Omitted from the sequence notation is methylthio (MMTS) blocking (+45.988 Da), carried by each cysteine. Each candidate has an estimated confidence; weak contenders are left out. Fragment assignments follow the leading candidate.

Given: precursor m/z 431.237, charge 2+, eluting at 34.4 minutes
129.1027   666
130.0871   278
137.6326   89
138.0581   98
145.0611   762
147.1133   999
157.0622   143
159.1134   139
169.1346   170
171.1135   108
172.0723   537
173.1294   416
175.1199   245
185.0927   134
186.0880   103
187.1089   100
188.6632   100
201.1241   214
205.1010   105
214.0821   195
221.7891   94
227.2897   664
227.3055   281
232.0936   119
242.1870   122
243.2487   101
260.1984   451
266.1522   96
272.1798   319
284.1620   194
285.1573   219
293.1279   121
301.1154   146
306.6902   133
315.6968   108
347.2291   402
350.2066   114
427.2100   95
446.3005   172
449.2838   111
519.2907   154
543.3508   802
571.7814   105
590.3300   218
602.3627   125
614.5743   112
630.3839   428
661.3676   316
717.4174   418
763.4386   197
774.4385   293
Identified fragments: 129.1027 y1-H2O+, 130.0871 y1-NH3+, 145.0611 b2+, 147.1133 y1+, 159.1134 internal VS-CO, 173.1294 internal SL-CO, 185.0927 internal SP, 187.1089 internal VS, 201.1241 internal SL, 214.0821 b3-H2O+, 232.0936 b3+, 242.1870 y2-H2O+, 260.1984 y2+, 266.1522 internal SPV-H2O, 272.1798 y5++, 284.1620 internal SPV, 301.1154 b4-H2O+, 306.6902 y6-H2O++, 315.6968 y6++, 347.2291 y3+, 350.2066 y7-H2O++, 446.3005 y4+, 543.3508 y5+, 630.3839 y6+, 717.4174 y7+, 774.4385 y8+
Peptide: SGSSPVSLK (confidence 99%)
Mods: none; Chemical formula: C36H64N10O14; Calculated mass: 860.4603 Da; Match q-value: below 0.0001; Neutral mass: 860.459 Da

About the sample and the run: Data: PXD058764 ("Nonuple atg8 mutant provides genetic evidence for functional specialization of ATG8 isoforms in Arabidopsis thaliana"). Species sampled: Arabidopsis thaliana. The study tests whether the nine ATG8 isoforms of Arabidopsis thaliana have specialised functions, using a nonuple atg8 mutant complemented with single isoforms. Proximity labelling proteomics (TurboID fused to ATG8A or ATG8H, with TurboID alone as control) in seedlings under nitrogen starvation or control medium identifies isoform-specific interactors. Sample details: strain: Col-0; material: seedlings, 7-day-old; extract: streptavidin pull-down of biotinylated proteins, on-bead trypsin digest. Cleavage enzyme: trypsin. The mass spectrometer used was Orbitrap Exploris 480, with HCD as the fragmentation method.